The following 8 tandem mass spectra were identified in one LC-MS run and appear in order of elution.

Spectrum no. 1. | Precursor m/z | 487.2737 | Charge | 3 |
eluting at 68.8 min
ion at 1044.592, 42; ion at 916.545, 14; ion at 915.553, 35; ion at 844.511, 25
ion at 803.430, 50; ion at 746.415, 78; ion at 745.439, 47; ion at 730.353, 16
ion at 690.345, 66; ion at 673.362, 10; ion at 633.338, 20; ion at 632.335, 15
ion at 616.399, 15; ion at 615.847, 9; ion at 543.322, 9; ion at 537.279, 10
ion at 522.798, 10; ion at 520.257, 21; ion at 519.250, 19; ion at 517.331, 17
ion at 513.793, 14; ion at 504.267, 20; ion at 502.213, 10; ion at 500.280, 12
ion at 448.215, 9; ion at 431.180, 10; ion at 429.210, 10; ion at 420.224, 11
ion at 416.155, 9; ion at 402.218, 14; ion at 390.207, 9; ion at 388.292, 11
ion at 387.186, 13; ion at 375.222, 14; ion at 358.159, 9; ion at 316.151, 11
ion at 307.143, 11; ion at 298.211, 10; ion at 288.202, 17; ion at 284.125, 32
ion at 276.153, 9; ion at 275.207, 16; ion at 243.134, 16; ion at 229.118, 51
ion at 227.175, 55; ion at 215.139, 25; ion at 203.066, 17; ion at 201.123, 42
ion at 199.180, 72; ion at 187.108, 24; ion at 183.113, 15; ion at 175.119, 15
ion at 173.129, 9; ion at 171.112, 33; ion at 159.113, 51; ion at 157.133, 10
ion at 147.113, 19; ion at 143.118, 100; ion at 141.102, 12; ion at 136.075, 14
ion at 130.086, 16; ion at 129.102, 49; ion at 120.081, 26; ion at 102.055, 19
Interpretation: IDSVEAVEVELKK at M+1
Conf.: confident
Measured neutral mass: 1458.799 Da (M+1 peak)
Residues the ladder does not order: none
Assigned peaks: 147.11 -> y1 | 275.21 -> y2 | 388.29 -> y3 | 517.33 -> y4 | 616.40 -> y5 | 745.44 -> y6 | 844.51 -> y7 | 915.55 -> y8 | 1044.59 -> y9 | 522.80 -> y9++ | 615.85 -> y11++ | 673.36 -> y12++ | 229.12 -> b2 | 316.15 -> b3 | 129.10 -> y1-H2O | 130.09 -> y1-NH3 | 513.79 -> y9-H2O++ | 201.12 -> a2 | 358.16 -> EVE internal | 387.19 -> SVEA internal | 102.06 -> E immonium

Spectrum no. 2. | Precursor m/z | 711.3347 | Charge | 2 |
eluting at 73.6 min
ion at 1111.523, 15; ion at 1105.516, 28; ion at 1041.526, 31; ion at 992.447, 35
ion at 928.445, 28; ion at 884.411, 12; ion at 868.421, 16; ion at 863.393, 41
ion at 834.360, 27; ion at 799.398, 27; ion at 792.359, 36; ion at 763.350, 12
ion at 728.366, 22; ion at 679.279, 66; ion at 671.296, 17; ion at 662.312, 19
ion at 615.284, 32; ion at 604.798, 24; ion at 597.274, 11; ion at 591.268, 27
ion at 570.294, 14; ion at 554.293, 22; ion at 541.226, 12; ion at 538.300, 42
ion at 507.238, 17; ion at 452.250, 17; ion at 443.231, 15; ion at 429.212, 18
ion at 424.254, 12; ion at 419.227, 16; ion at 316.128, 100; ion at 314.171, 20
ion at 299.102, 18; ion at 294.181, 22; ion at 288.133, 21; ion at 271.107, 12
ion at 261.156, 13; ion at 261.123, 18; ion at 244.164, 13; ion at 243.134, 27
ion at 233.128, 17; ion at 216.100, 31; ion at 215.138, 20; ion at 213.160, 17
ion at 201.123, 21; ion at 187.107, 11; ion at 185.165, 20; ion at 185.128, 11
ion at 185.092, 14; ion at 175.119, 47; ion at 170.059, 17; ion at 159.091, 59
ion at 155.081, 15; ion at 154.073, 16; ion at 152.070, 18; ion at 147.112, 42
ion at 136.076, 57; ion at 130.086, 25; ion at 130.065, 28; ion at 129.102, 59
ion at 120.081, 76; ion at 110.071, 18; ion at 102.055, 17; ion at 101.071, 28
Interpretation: WEIEAIGDANM(+15.99)R at M+1
Conf.: confident
Measured neutral mass: 1420.655 Da (M+1 peak)
Residues the ladder does not order: W1-E2, A9-M11
Assigned peaks: 175.12 -> y1 | 507.24 -> y4 | 679.28 -> y6 | 792.36 -> y7 | 863.39 -> y8 | 992.45 -> y9 | 1105.52 -> y10 | 316.13 -> b2 | 429.21 -> b3 | 799.40 -> b7 | 615.28 -> y6-CH4SO | 728.37 -> y7-CH4SO | 928.45 -> y9-CH4SO | 1041.53 -> y10-CH4SO | 288.13 -> a2 | 314.17 -> IEA internal | 102.06 -> E immonium | 159.09 -> W immonium

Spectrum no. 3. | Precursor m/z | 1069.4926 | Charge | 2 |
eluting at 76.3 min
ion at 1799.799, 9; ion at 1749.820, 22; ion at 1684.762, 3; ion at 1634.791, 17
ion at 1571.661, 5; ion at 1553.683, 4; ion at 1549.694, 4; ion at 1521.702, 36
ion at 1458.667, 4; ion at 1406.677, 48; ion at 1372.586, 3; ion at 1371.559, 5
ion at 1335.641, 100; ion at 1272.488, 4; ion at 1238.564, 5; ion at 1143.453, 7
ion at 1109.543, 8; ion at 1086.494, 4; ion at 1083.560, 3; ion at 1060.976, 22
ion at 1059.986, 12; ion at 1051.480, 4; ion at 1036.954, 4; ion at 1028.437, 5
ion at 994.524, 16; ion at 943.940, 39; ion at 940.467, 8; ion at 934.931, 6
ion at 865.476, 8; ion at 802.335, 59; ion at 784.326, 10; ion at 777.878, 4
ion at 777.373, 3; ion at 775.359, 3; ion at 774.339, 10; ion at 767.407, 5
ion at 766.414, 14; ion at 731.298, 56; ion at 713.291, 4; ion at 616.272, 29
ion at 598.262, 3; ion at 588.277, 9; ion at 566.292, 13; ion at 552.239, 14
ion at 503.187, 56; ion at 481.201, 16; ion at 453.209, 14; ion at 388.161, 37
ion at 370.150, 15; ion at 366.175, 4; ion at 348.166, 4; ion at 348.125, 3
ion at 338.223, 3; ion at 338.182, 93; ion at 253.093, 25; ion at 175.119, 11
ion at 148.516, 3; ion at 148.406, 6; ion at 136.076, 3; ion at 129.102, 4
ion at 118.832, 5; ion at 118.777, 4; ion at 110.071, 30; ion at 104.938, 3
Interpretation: SYHDLDAPEDEVTVIDYR at M+1
Conf.: confident
Measured neutral mass: 2136.971 Da (M+1 peak)
Residues the ladder does not order: S1-Y2, P8-E9, T13-V14
Assigned peaks: 175.12 -> y1 | 338.18 -> y2 | 453.21 -> y3 | 566.29 -> y4 | 766.41 -> y6 | 865.48 -> y7 | 994.52 -> y8 | 1109.54 -> y9 | 1335.64 -> y11 | 1406.68 -> y12 | 1521.70 -> y13 | 1634.79 -> y14 | 1749.82 -> y15 | 943.94 -> y16++ | 388.16 -> b3 | 503.19 -> b4 | 616.27 -> b5 | 731.30 -> b6 | 802.34 -> b7 | 1028.44 -> b9 | 1143.45 -> b10 | 1272.49 -> b11 | 1371.56 -> b12 | 1684.76 -> b15 | 1799.80 -> b16 | 934.93 -> y16-H2O++ | 370.15 -> b3-H2O | 598.26 -> b5-H2O | 713.29 -> b6-H2O | 784.33 -> b7-H2O | 1553.68 -> b14-H2O | 588.28 -> a5 | 774.34 -> a7 | 1059.99 -> parent-H2O++ | 253.09 -> HD internal | 366.18 -> HDL internal | 481.20 -> HDLD internal | 110.07 -> H immonium | 136.08 -> Y immonium

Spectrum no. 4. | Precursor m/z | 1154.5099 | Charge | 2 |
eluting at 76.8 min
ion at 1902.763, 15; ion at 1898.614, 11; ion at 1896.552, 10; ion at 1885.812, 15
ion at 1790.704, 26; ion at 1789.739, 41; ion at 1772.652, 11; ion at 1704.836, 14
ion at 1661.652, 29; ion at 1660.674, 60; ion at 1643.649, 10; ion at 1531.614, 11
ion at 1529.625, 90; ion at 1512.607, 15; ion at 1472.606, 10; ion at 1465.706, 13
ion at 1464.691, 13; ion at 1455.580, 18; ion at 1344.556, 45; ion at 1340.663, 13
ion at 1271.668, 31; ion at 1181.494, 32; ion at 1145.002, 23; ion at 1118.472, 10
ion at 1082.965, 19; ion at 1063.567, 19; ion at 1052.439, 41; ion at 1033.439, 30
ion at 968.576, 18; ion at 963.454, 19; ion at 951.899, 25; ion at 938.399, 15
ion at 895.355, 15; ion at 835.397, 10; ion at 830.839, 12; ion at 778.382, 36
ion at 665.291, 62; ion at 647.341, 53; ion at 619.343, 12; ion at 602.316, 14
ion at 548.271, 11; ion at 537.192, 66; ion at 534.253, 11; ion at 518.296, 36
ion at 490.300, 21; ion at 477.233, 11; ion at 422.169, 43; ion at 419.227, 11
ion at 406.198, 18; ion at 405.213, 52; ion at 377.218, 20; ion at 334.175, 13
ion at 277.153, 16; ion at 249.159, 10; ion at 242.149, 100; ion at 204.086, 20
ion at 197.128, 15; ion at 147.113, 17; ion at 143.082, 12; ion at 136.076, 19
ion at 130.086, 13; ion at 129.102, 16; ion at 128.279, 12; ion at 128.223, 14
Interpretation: AAVYLEMGQYENC(+57.02)IKDC(+57.02)DK at M+1
Conf.: confident
Measured neutral mass: 2307.005 Da (M+1 peak)
Residues the ladder does not order: C17-D18
Assigned peaks: 147.11 -> y1 | 422.17 -> y3 | 537.19 -> y4 | 665.29 -> y5 | 938.40 -> y7 | 1052.44 -> y8 | 1181.49 -> y9 | 1344.56 -> y10 | 1472.61 -> y11 | 1660.67 -> y13 | 830.84 -> y13++ | 1789.74 -> y14 | 895.36 -> y14++ | 951.90 -> y15++ | 1033.44 -> y16++ | 1082.97 -> y17++ | 1118.47 -> y18++ | 143.08 -> b2 | 242.15 -> b3 | 405.21 -> b4 | 518.30 -> b5 | 647.34 -> b6 | 778.38 -> b7 | 835.40 -> b8 | 963.45 -> b9 | 1529.63 -> b13 | 1885.81 -> b16 | 129.10 -> y1-H2O | 130.09 -> y1-NH3 | 1455.58 -> y11-NH3 | 1643.65 -> y13-NH3 | 1512.61 -> b13-NH3 | 377.22 -> a4 | 490.30 -> a5 | 619.34 -> a6 | 1145.00 -> parent-H2O++ | 249.16 -> YL-CO internal | 277.15 -> YL internal | 334.18 -> AVY internal | 406.20 -> YLE internal | 136.08 -> Y immonium

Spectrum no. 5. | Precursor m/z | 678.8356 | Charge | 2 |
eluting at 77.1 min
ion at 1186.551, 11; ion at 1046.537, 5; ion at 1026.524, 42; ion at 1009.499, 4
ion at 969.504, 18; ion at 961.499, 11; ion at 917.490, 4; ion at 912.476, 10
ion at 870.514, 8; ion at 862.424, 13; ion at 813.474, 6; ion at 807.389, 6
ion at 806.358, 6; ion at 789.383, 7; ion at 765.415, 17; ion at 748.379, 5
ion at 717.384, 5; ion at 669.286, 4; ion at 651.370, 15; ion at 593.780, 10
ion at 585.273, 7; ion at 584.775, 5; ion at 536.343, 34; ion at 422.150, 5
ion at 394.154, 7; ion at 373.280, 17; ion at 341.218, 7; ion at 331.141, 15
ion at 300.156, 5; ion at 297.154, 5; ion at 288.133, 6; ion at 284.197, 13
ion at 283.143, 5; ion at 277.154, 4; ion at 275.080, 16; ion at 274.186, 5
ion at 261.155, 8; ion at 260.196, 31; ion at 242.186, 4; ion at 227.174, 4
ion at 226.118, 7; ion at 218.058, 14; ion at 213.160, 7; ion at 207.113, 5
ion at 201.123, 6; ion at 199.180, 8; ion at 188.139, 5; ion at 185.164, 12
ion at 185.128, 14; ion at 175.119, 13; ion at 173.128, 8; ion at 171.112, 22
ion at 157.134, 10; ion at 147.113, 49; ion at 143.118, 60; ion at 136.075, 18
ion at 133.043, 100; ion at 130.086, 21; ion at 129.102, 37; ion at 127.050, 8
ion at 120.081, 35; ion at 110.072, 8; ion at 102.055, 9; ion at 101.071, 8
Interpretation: GLC(+57.02)GGFNN(+0.98)YIIK
Conf.: fairly confident
Measured neutral mass: 1355.657 Da
Residues the ladder does not order: G1-L2
Assigned peaks: 147.11 -> y1 | 260.20 -> y2 | 373.28 -> y3 | 536.34 -> y4 | 651.37 -> y5 | 765.42 -> y6 | 912.48 -> y7 | 969.50 -> y8 | 1026.52 -> y9 | 1186.55 -> y10 | 593.78 -> y10++ | 171.11 -> b2 | 331.14 -> b3 | 129.10 -> y1-H2O | 130.09 -> y1-NH3 | 242.19 -> y2-H2O | 748.38 -> y6-NH3 | 1009.50 -> y9-NH3 | 143.12 -> a2 | 199.18 -> II-CO internal | 218.06 -> C(+57.02)G internal | 227.17 -> II internal | 275.08 -> C(+57.02)GG internal | 277.15 -> YI internal | 422.15 -> C(+57.02)GGF internal | 120.08 -> F immonium | 133.04 -> C(cam) immonium | 136.08 -> Y immonium

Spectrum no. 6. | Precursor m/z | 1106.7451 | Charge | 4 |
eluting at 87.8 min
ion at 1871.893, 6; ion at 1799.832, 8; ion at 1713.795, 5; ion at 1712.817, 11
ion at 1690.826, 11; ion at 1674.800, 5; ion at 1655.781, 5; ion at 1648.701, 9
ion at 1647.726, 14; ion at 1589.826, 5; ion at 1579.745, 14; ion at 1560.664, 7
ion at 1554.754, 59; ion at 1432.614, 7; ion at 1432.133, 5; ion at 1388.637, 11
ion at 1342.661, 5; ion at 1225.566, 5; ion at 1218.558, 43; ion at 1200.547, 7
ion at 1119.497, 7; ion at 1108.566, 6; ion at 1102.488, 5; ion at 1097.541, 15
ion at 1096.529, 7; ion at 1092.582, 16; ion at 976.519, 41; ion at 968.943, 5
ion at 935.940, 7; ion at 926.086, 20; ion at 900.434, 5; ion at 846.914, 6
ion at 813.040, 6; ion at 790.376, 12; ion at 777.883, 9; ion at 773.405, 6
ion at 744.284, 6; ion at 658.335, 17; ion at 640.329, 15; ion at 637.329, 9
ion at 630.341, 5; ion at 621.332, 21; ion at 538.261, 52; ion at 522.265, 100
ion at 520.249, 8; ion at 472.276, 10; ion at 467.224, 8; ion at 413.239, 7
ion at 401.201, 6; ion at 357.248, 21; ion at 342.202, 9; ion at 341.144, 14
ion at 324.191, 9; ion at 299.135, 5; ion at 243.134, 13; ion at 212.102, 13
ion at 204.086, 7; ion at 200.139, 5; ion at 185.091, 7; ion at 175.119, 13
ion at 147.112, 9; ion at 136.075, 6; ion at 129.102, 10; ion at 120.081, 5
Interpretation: GGPSSVAEAKPDYDGESPNEPTWDEDLPWAEWHSVDDPIK at M+1
Conf.: fairly confident
Measured neutral mass: 4422.951 Da (M+1 peak)
Residues the ladder does not order: G1-P3, S5-D12, Y13-E16, P18-E20, P21-T22, W23-D24, E25-D26, P28-A30, E31-H33, S34-D36, P38-I39
Assigned peaks: 147.11 -> y1 | 357.25 -> y3 | 472.28 -> y4 | 773.41 -> y7 | 1225.57 -> y10 | 1579.75 -> y13 | 790.38 -> y13++ | 846.91 -> y14++ | 968.94 -> y16++ | 1119.50 -> y18++ | 1218.56 -> y20++ | 1388.64 -> y23++ | 926.09 -> y23+++ | 1432.13 -> y24++ | 212.10 -> b3 | 299.14 -> b4 | 1096.53 -> b12 | 1560.66 -> b16 | 1647.73 -> b17 | 129.10 -> y1-H2O | 1674.80 -> y14-H2O | 467.22 -> b6-H2O | 538.26 -> b7-H2O | 341.14 -> PNE internal | 744.28 -> PTWDED internal | 136.08 -> Y immonium | 1097.54 -> b12 isotope

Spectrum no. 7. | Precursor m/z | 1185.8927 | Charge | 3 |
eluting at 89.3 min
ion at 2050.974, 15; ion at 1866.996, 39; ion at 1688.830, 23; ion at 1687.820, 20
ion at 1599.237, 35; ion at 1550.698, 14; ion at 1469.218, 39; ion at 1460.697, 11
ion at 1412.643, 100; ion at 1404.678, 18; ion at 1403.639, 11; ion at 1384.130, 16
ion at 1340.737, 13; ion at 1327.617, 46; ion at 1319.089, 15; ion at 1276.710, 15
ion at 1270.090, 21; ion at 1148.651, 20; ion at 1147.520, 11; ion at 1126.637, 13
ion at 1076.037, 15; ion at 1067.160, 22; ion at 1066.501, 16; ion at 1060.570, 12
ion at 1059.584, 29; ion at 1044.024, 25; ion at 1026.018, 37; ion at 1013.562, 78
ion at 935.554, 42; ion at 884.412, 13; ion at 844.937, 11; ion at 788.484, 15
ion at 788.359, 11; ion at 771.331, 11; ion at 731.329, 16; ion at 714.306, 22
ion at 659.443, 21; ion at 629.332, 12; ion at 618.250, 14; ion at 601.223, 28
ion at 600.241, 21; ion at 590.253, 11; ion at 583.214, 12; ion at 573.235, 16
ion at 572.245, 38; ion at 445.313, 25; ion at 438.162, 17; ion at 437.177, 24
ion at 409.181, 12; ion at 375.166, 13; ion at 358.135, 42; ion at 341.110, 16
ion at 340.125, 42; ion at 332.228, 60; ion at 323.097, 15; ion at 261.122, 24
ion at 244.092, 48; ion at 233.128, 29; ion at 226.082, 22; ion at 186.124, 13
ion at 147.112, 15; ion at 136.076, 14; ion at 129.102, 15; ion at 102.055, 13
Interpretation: ENNPYLGIDC(+57.02)NDVGTNDMQQQNVFETLIGKK at M+1
Conf.: confident
Measured neutral mass: 3554.656 Da (M+1 peak)
Residues the ladder does not order: E1-N2, P4-Y5, C10-V13, G14-Q20, N22-V23, T26-L27, G29-K30
Assigned peaks: 147.11 -> y1 | 332.23 -> y3 | 445.31 -> y4 | 659.44 -> y6 | 788.48 -> y7 | 935.55 -> y8 | 1148.65 -> y10 | 1276.71 -> y11 | 1026.02 -> y18++ | 1270.09 -> y22++ | 1327.62 -> y23++ | 1384.13 -> y24++ | 1412.64 -> y25++ | 1469.22 -> y26++ | 1599.24 -> y28++ | 244.09 -> b2 | 358.14 -> b3 | 618.25 -> b5 | 731.33 -> b6 | 788.36 -> b7 | 129.10 -> y1-H2O | 1319.09 -> y23-NH3++ | 1403.64 -> y25-H2O++ | 1460.70 -> y26-NH3++ | 226.08 -> b2-H2O | 340.13 -> b3-H2O | 341.11 -> b3-NH3 | 437.18 -> b4-H2O | 438.16 -> b4-NH3 | 600.24 -> b5-H2O | 601.22 -> b5-NH3 | 714.31 -> b6-NH3 | 771.33 -> b7-NH3 | 884.41 -> b8-NH3 | 102.06 -> a1 | 590.25 -> a5 | 186.12 -> GK internal | 233.13 -> PY-CO internal | 261.12 -> PY internal | 375.17 -> NPY internal | 136.08 -> Y immonium

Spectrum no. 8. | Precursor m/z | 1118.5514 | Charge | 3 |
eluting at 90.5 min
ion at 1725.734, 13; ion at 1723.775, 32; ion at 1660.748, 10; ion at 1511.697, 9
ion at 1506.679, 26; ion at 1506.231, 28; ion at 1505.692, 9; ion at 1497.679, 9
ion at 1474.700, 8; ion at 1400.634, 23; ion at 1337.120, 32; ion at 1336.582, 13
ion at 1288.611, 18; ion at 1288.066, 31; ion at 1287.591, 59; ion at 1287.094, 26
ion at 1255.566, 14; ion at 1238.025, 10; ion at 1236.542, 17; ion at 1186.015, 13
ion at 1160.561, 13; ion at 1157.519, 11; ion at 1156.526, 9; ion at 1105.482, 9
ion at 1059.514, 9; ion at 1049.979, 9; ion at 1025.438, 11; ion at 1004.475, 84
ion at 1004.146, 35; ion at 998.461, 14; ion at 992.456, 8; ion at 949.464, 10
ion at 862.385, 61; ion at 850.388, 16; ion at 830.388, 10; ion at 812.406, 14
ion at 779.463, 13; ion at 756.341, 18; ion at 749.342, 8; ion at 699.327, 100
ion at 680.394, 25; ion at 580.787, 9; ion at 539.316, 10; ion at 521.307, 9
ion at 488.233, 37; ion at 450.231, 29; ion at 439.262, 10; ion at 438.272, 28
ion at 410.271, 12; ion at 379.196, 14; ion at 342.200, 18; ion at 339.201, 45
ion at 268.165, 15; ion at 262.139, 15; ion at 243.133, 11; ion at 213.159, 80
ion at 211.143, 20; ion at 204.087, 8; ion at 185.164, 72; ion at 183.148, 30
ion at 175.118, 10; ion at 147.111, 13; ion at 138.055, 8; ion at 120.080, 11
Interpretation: VLEPLGAVTTGSQFLDPDGM(+15.99)FPNHIPNPEDK at M+2
Conf.: confident
Measured neutral mass: 3352.632 Da (M+2 peak)
Residues the ladder does not order: V1-L2, G6-A7, S12-Q13, F14-D16, P17-D18, G19-F21, P22-N23, P26-N27, P28-E29
Assigned peaks: 147.11 -> y1 | 262.14 -> y2 | 488.23 -> y4 | 699.33 -> y6 | 812.41 -> y7 | 949.46 -> y8 | 1160.56 -> y10 | 580.79 -> y10++ | 1511.70 -> y13 | 756.34 -> y13++ | 1723.78 -> y15 | 862.39 -> y15++ | 1049.98 -> y18++ | 1157.52 -> y20++ | 1186.02 -> y21++ | 1236.54 -> y22++ | 1287.09 -> y23++ | 1400.63 -> y26++ | 1505.69 -> y28++ | 1004.15 -> y28+++ | 213.16 -> b2 | 342.20 -> b3 | 439.26 -> b4 | 680.39 -> b7 | 779.46 -> b8 | 830.39 -> y15-CH4SO++ | 1105.48 -> y19-NH3++ | 185.16 -> a2 | 183.15 -> PL-CO internal | 211.14 -> PL internal | 243.13 -> LE internal | 268.17 -> PLG internal | 339.20 -> PLGA internal | 438.27 -> PLGAV internal | 539.32 -> PLGAVT internal | 120.08 -> F immonium | 1004.48 -> y28+++ isotope | 1287.59 -> y23++ isotope

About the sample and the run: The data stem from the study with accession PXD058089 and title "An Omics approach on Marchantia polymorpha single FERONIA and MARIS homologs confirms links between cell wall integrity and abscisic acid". The sample originates from Marchantia polymorpha. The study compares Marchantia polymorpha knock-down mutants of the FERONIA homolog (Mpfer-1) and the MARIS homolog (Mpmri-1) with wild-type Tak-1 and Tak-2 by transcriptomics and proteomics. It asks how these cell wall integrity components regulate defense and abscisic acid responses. The sample: run type: fraction series; material: thallus with rhizoids; pooled conditions: Tak-1, Tak-2, Mpfer-1, Mpmri-1; extract: strong cation exchange fractionation; fraction: SCX fraction 7. The protease used was trypsin. MS/MS on Q Exactive Plus, fragmentation by HCD.